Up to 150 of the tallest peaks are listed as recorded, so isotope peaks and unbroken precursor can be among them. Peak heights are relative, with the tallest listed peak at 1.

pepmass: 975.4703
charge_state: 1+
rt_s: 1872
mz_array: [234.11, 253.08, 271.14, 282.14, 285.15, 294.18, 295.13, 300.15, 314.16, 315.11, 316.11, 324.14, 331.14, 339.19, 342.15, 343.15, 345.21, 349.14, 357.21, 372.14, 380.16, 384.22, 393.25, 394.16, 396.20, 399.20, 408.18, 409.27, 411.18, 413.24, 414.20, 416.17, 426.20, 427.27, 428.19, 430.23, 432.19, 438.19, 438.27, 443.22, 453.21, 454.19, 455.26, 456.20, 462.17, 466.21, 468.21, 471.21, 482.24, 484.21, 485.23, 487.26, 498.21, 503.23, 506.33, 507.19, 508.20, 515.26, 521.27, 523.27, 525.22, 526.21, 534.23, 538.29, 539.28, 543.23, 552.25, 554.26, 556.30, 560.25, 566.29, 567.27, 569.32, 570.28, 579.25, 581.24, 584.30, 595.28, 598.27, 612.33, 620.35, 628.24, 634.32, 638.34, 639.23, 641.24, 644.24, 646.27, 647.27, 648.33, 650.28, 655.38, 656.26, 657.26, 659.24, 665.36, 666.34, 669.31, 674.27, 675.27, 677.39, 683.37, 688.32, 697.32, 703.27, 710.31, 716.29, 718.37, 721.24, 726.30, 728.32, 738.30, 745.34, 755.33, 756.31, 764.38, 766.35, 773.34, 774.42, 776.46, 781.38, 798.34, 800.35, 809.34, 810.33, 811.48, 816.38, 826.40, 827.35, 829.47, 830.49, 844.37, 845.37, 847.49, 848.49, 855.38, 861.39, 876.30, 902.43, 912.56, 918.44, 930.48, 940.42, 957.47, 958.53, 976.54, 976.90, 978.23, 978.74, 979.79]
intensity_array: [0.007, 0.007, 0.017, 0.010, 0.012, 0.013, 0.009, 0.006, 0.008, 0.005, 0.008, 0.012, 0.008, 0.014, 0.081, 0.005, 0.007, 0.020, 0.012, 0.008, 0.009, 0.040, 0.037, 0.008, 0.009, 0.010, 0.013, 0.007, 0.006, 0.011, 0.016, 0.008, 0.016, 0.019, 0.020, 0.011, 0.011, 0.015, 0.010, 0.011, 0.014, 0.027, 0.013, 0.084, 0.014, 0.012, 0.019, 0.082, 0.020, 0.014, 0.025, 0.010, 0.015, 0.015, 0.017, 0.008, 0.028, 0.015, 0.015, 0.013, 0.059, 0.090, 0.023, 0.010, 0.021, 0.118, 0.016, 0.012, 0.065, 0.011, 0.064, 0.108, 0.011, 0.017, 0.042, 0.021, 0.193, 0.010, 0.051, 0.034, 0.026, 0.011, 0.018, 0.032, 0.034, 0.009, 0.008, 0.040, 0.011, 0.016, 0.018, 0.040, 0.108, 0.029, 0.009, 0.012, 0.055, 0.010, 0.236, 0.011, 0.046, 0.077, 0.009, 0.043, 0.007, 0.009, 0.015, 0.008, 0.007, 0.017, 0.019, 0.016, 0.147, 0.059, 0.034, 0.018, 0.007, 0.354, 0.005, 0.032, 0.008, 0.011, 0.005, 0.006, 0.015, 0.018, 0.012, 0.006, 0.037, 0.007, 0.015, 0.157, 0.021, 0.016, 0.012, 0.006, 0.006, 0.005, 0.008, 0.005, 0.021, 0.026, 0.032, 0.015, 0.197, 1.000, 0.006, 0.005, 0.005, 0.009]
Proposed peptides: {"GHFNSMVAL": 0.99}
Modified residues: none; Share of listed intensity explained: 34%; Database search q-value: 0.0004; Species: Homo sapiens; Residues whose order the peaks leave open: none
Ion assignments: 773.34 b7 | 674.27 b6 | 844.37 b8 | 745.34 a7 | 543.23 b5 | 656.26 b6-H2O | 526.21 b5-NH3 | 456.20 b4 | 342.15 b3 | 525.22 b5-H2O | 755.33 b7-H2O | 646.27 a6 | 827.35 b8-NH3 | 756.31 b7-NH3 | 657.26 b6-H2O+i | 845.37 b8+i | 918.44 y8 | 349.14 int(FNS) | 634.32 y6 | 957.47 precursor-H2O | 438.19 b4-H2O | 816.38 a8 | 432.19 int(NSMV) | 675.27 b6+i | 647.27 a6+i | 331.14 int(FNS-H2O) | 781.38 y7 | 314.16 a3 | 343.15 b3+i

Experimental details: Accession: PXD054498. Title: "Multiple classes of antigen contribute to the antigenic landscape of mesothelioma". Sample: Homo sapiens. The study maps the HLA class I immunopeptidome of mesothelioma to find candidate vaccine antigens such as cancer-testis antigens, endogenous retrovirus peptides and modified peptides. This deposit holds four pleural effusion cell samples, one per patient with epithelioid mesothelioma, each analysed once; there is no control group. Sample conditions: material: pleural effusion cells; clinical group: epithelioid malignant pleural mesothelioma; extract: HLA class I peptides (W6/32 immunoprecipitation). Protease digestion: not performed. Instrument: Bruker Daltonics timsTOF series.